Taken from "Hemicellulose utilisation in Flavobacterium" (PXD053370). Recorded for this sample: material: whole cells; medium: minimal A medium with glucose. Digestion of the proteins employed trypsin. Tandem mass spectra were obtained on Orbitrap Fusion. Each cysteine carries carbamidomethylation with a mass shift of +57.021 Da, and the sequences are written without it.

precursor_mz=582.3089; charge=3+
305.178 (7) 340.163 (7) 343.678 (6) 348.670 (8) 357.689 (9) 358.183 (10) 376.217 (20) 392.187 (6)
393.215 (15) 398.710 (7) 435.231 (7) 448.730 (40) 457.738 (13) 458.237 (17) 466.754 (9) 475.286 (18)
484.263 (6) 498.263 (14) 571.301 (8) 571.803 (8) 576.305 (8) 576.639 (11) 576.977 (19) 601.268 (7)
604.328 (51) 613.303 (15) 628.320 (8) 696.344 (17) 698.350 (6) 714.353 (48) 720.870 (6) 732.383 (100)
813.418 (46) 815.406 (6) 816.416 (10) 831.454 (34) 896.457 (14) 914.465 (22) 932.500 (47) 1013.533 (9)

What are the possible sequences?
#1 INRNDTVTVQEVATGK - 0.99

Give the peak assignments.
y3 305.18, b6-H2O++ 348.67, y7-H2O++ 357.69, y7-NH3++ 358.18, y4 376.22, b8-H2O++ 448.73, b8++ 457.74, y9-NH3++ 458.24, y9++ 466.75, y5 475.29, b9-H2O++ 498.26, b10++ 571.30, b10++ isotope 571.80, prec-H2O+++ 576.31, prec-NH3+++ 576.64, prec-NH3+++ isotope 576.98, y6 604.33, b5 613.30, b6-H2O 696.34, b6 714.35, b13++ 720.87, y7 732.38, b7 813.42, y15++ 816.42, y8 831.45, b8-H2O 896.46, b8 914.47, y9 932.50, b9 1013.53

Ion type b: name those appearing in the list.
b5, b6, b7, b8, b9, b10 and b13.

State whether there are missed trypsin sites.
1 altogether: after R3.